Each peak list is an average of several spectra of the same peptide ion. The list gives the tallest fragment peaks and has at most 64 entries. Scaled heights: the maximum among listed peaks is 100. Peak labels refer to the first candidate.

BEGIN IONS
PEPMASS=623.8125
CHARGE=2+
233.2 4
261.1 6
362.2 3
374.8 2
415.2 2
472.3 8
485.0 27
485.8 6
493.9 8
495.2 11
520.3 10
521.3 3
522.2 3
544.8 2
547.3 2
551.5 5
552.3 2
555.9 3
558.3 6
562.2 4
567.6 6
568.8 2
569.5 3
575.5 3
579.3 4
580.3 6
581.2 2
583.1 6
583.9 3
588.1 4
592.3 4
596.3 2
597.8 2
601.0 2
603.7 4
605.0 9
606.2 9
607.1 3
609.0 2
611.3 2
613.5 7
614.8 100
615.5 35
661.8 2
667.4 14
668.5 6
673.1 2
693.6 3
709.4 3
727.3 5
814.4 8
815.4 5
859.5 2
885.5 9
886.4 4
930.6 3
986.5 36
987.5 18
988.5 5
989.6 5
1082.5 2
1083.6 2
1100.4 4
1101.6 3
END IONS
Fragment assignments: 520.3: y4; 667.4: y5; 814.4: y6; 885.5: y7; 986.5: y8; 493.9: y8(2+); 261.1: b2; 362.2: b3; 580.3: b5; 727.3: b6; 485.0: y8-H2O(2+); 415.2: b4-H2O; 562.2: b5-H2O; 709.4: b6-H2O; 1082.5: b9-H2O; 233.2: a2; 614.8: prec-H2O(2+); 521.3: y4 isotope; 581.2: b5 isotope; 668.5: y5 isotope; 815.4: y6 isotope; 886.4: y7 isotope; 987.5: y8 isotope
Candidates, best first:
1. IFTAM(ox)FPFEK | near certain, 99%
Elemental formula: C61H87N11O15S
Theoretical neutral mass: 1245.6104 Da
Matched intensity: 59%
Residues whose order the peaks leave open: I1-F2, P7-K10

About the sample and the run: The sample material stems from Rattus norvegicus. Precursor fragmentation: CID. The fragment scans are low resolution (about ±0.5 m/z).